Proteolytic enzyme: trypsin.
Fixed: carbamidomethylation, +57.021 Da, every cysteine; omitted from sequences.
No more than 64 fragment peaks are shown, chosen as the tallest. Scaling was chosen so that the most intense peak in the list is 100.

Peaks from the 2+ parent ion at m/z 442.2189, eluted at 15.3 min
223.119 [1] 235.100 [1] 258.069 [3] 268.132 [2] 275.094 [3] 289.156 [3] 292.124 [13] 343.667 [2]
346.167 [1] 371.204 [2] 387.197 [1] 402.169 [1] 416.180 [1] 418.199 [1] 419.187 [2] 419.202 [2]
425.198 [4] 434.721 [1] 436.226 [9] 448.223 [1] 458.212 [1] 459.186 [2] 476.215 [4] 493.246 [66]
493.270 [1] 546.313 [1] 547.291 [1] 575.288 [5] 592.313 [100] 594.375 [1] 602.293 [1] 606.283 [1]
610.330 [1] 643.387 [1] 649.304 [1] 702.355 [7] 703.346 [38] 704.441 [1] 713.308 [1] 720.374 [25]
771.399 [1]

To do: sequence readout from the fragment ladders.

Converting the precursor at m/z 442.2189 (2+) to neutral mass gives 882.423 Da.

Take water plus a proton (19.018) as the start and read the y series from the C-terminus:
y2 289.156: +270.138 = a gap (could be N + R, in either order)
y3 436.226: +147.070 = F
y4 493.246: +57.020 = G
y5 592.313: +99.067 = V
y6 720.374: +128.061 = Q
Delta mass, final y ion to intact peptide (MH+): 163.06 = Y

b ions in order from the N-terminus, measured from a proton (1.007):
b2 292.124: +291.117 = a gap (could be Q + Y, in either order)
b 448.223: +156.099 = a gap (could be R, or G + V, in either order)
Delta mass, final b ion to full peptide (MH+ minus water): 417.20 = a stretch of undetermined residues

Putting the steps together: YQVGF(270.138 Da). This is not a full sequence.

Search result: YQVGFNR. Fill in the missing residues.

- NR: calculated 270.144, observed 270.138
Total: 882.435 Da calculated, 882.423 Da from the precursor.

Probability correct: 99%
Identified fragments: b2-NH3 at 275.094 | y2 at 289.156 | b2 at 292.124 | y3-NH3 at 419.202 | y3 at 436.226 | b4 at 448.223 | y4-NH3 at 476.215 | y4 at 493.246 | y5-NH3 at 575.288 | y5 at 592.313 | y6-NH3 at 703.346 | y6 at 720.374